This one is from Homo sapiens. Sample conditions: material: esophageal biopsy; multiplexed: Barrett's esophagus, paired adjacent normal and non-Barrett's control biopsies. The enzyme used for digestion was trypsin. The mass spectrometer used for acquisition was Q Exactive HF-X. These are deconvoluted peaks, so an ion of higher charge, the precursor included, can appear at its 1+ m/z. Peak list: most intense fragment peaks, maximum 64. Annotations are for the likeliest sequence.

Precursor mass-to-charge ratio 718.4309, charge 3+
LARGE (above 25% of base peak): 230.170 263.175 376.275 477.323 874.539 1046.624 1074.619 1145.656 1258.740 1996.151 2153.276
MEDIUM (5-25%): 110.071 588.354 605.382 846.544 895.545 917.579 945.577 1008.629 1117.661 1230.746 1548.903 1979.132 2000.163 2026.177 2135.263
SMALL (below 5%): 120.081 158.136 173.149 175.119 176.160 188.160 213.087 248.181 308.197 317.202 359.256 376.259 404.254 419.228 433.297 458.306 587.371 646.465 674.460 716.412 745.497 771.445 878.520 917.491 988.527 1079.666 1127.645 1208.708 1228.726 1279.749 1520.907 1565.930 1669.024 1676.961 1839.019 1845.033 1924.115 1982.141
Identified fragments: 230.17 tag ion; 2153.28 p; 376.28 y1; 846.54 b4; 120.08 immonium F; 674.46 b2; 745.50 b3; 646.47 a2; 317.20 b1
Top hit: (tmt)-SK(tmt)ATNDEIFSILK(tmt)
Probability: 90%
Alternative assignments: n/a
Modified residues: a TMT 6/10/11-plex tag on the N-terminus, a TMT 6/10/11-plex tag on K2 and a TMT 6/10/11-plex tag on K13 | Chemical formula: C89[13C]12H168N19[15N]3O28 | Share of listed intensity explained: 16% | Precursor neutral mass: 2152.271 Da